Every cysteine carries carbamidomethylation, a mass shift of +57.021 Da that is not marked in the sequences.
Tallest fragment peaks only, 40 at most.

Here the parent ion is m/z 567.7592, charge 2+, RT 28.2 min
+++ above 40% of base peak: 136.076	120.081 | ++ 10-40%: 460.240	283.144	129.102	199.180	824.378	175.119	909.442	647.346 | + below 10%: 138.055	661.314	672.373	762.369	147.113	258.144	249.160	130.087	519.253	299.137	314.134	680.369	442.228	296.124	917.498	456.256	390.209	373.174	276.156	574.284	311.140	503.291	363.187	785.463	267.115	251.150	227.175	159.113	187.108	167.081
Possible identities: {"FYYSNPSEK": 0.99}
Modifications: none
Intensity explained: 72%
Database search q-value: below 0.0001
Species: Proteus mirabilis
Order not shown by the fragments: F1-Y2
Peak identities:
  147.113 y1
  276.156 y2
  363.187 y3
  460.240 y4
  574.284 y5
  661.314 y6
  824.378 y7
  311.140 b2
  129.102 y1-H2O
  130.087 y1-NH3
  258.144 y2-H2O
  442.228 y4-H2O
  283.144 a2
  296.124 PSE-H2O internal
  299.137 SNP internal
  314.134 PSE internal
  120.081 immonium F
  136.076 immonium Y
Probably mixed in: LIFDKETNR, charge 2, m/z 568.31; its peaks: y1 175.119, b2 227.175, y3 390.209, y4 519.253, y5 647.346, y7 909.442

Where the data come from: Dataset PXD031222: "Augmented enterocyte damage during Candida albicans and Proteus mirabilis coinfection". The study covers Candida albicans and Proteus mirabilis HI4320. Sample details: strain: HI4320; medium: KBM cell culture medium; treatment: none (unconditioned medium); time: 5 h. Proteolytic enzyme: trypsin. Measurements were performed with Q Exactive HF as the instrument.